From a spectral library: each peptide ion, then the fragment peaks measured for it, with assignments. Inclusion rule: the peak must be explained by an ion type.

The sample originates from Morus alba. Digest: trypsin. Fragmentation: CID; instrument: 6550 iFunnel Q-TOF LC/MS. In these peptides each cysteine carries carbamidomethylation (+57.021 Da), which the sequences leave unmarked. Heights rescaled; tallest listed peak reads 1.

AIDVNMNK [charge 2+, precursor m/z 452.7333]
(72.082 0.14)[imm. V] (86.095 0.25)[imm. L/I] (130.085 0.08)[y1-NH3] (147.112 0.05)[y1] (157.133 1.00)[a2] (185.128 0.44)[b2]
(329.144 0.08)[internal DVN] (375.163 0.02)[y3-NH3] (392.190 0.05)[y3] (399.223 0.04)[b4] (417.213 0.05)[y7 2+] (506.240 0.11)[y4]
(513.263 0.04)[b5] (605.303 0.05)[y5] (702.322 0.04)[y6-H2O] (720.334 0.56)[y6]
Confidence: 0.99

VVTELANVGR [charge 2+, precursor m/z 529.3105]
(72.079 0.57)[imm. V] (86.095 0.19)[imm. L/I] (158.091 0.09)[y1-NH3] (171.147 0.61)[a2] (199.142 0.81)[b2] (200.143 0.12)[b2 M+1]
(231.096 0.44)[internal TE] (232.142 0.19)[y2] (282.179 0.14)[b3-H2O] (331.210 0.06)[y3] (429.238 0.11)[b4] (430.234 0.18)[y8 2+]
(445.247 0.36)[y4] (479.777 0.08)[y9 2+] (516.290 0.35)[y5] (520.299 0.73)[p-H2O 2+] (613.351 0.24)[b6] (629.373 0.66)[y6]
(758.412 0.24)[y7] (809.445 0.11)[b8-NH3] (859.459 1.00)[y8] (883.495 0.05)[b9] (958.542 0.09)[y9]
Confidence: 0.90

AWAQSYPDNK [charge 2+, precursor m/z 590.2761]
(129.103 0.16)[y1-H2O] (147.111 0.13)[y1] (159.090 0.08)[imm. W] (230.126 0.39)[a2] (258.121 1.00)[b2] (261.152 0.08)[y2]
(329.157 0.34)[b3] (376.177 0.07)[y3] (386.180 0.04)[internal WAQ] (456.206 0.10)[y4-NH3] (457.214 0.28)[b4] (473.234 0.51)[y4]
(544.242 0.09)[b5] (546.244 0.12)[y9-NH3 2+] (554.753 0.11)[y9 2+] (636.299 0.17)[y5] (707.316 0.05)[b6] (723.329 0.41)[y6]
(786.354 0.03)[b7-H2O] (834.359 0.22)[y7-NH3] (851.391 0.15)[y7] (905.400 0.05)[y8-NH3] (922.419 0.64)[y8]
Confidence: 0.99